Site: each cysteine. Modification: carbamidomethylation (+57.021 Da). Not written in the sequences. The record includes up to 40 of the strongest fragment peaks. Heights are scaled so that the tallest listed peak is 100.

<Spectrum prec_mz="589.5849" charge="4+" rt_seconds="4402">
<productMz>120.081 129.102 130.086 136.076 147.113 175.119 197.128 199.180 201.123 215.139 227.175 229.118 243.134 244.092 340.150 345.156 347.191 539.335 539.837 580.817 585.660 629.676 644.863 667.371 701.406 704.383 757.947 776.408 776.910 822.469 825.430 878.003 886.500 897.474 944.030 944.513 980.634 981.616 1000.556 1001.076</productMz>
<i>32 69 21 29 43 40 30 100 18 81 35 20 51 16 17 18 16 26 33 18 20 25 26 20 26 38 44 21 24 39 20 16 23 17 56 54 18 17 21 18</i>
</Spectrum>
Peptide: ILELDQELIKAERELSKAEK (prob. 99%)
PTMs: none; Formula: C103H179N27O35; Calculated mass: 2354.3057 Da; Precursor mass error: +2.0 ppm; Share of listed intensity explained: 57%; From protein: DNA repair protein RAD50 (RAD50, Q92878); Organism: Homo sapiens
Explained peaks:
- 147.11: y1+
- 347.19: y3+
- 580.82: y10++
- 644.86: y11++
- 701.41: y12++
- 757.95: y13++
- 822.47: y14++
- 886.50: y15++
- 629.68: y16+++
- 1000.56: y17++
- 667.37: y17+++
- 227.18: b2+
- 129.10: y1-H2O+
- 130.09: y1-NH3+
- 199.18: a2+
- 201.12: internal LS
- 215.14: internal LE-CO
- 229.12: internal LD
- 243.13: internal LE
- 244.09: internal DQ

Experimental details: Origin (species): Homo sapiens. Conditions of this sample: clinical group: histologically normal; time: fetal; material: gut; extract: basic reversed-phase peptide fractionation; method: basic reversed-phase fractionation, LTQ Orbitrap Elite; fraction: 20. The enzyme used for digestion was trypsin. MS2 fragmentation method: HCD.